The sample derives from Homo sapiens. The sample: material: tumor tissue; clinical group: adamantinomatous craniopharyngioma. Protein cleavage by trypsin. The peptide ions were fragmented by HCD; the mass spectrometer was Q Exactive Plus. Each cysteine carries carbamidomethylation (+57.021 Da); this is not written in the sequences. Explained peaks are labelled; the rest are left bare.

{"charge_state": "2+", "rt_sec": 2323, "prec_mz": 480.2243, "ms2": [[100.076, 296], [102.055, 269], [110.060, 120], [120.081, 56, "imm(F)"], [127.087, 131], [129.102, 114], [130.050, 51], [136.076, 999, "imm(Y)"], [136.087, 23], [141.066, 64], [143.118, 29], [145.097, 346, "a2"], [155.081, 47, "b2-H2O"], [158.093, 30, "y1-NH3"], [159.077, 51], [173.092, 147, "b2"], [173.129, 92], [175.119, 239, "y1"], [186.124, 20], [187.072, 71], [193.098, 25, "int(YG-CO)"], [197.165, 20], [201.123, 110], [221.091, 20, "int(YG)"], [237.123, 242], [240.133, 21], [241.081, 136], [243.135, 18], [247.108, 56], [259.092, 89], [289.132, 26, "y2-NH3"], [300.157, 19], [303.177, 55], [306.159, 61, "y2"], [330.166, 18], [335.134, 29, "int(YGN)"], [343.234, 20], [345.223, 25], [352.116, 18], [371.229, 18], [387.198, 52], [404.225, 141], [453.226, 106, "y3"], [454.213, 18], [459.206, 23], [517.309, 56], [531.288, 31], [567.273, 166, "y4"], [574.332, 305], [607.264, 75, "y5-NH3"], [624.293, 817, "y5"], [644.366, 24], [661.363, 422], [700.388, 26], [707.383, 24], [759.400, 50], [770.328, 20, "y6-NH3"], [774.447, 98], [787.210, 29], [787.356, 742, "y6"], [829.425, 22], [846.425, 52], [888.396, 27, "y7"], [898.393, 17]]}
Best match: ATYGNFMR
Estimated confidence: 99%
Next best: none found
Formula: C42H62N12O12S; Calculated monoisotopic mass: 958.4331 Da; Matched intensity: 53%; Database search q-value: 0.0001; Protein: Laminin subunit alpha-2 (LAMA2, P24043); Residues: 1343-1350; Protein's organism: Homo sapiens; Measured neutral mass: 958.434 Da; Residues whose order the peaks leave open: none
Probable second peptide in the scan: ADLSGITGAR, 2+, precursor 480.76. Ions: 187.072: b2; 300.157: b3; 303.177: y3; 404.225: y4; 517.309: y5; 574.332: y6; 661.363: y7; 774.447: y8